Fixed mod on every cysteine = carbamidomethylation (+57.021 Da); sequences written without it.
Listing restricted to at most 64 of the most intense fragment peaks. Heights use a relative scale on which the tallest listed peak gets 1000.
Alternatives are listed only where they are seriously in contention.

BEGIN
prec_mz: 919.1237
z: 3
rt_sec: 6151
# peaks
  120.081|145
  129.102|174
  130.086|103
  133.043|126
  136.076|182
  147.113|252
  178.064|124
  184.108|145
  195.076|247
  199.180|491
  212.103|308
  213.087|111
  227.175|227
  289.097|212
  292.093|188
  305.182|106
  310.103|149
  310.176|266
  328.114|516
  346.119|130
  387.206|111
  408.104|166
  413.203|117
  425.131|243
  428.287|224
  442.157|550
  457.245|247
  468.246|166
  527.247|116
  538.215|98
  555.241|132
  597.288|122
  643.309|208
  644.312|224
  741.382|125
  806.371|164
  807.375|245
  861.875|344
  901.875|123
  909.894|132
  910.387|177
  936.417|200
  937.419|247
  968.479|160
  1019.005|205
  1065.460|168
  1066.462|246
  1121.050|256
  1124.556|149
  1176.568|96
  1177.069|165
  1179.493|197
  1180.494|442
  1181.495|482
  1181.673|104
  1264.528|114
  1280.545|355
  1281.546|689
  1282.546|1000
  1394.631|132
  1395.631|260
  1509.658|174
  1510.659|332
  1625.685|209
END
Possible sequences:
#1 IICQGFTGK(prop)QGTFHSQQALEYGTK - 35%
Measured neutral mass: 2754.349 Da
Annotation: y1 at 147.11 | y3 at 305.18 | y4 at 468.25 | y5 at 597.29 | y10 at 1124.56 | y17^2 at 968.48 | y18^2 at 1019.01 | y20^2 at 1121.05 | b2 at 227.18 | b3 at 387.21 | y1-H2O at 129.10 | y1-NH3 at 130.09 | y21-NH3^2 at 1176.57 | a2 at 199.18 | imm. F at 120.08 | imm. C(cam) at 133.04 | imm. Y at 136.08 | y21-NH3^2 isotope at 1177.07

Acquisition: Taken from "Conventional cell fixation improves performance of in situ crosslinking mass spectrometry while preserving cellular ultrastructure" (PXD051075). The study covers Escherichia coli and Homo sapiens. The sample: strain: A549; material: cells; treatment: no fixation; dose: 1 mM labeling reagent; time: 30 min labeling; medium: Ham's F-12K with 10% FBS. Cleaved with trypsin. Instrument and fragmentation method: Orbitrap Eclipse, HCD.